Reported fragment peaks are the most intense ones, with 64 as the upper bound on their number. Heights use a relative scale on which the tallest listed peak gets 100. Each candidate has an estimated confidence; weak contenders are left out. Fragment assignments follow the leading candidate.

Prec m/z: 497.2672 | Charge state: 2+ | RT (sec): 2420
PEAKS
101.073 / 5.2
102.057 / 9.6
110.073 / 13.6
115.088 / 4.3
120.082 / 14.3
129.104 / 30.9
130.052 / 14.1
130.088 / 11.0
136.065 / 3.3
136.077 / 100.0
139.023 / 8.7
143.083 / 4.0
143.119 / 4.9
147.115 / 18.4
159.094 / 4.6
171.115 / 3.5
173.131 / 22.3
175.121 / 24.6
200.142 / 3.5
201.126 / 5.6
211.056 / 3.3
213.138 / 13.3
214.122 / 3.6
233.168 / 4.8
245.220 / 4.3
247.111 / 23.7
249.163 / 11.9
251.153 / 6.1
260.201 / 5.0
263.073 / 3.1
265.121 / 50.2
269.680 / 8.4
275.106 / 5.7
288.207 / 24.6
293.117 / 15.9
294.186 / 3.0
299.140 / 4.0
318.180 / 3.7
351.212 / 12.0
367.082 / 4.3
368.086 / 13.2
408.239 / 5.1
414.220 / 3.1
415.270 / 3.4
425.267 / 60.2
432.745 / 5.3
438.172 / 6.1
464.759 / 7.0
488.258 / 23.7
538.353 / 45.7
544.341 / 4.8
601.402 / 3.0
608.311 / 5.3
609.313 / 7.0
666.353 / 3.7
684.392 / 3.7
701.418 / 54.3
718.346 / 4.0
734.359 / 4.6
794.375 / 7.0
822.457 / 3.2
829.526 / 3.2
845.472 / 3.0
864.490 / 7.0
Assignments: a(1) (102.057); H immonium (110.073); Y immonium (136.077); y(1) (175.121); internal LH (251.153); a(2) (265.121); y(4) 2+ (269.680); b(2)-H2O (275.106); y(2) (288.207); b(2) (293.117); y(5) 2+ (351.212); y(3)-NH3 (408.239); internal YLH (414.220); y(3) (425.267); y(6) 2+ (432.745); b(3)-H2O (438.172); precursor-H2O 2+ (488.258); y(4) (538.353); y(5)-NH3 (684.392); y(5) (701.418); y(6) (864.490)
Candidate peptides: {"EYYLHLR": "very high, 99%"}
Modifications: none
Elemental formula: C47H68N12O12
Monoisotopic mass: 992.5080 Da
Precursor error: +11.9 ppm
Explained intensity: 60%
Cleavages seen: 6 of 6
Stretches of unproven order: none

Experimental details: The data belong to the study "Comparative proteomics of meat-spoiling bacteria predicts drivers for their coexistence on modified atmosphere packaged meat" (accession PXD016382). enzyme=trypsin. Acquisition details: instrument Q Exactive HF-X, fragmentation HCD.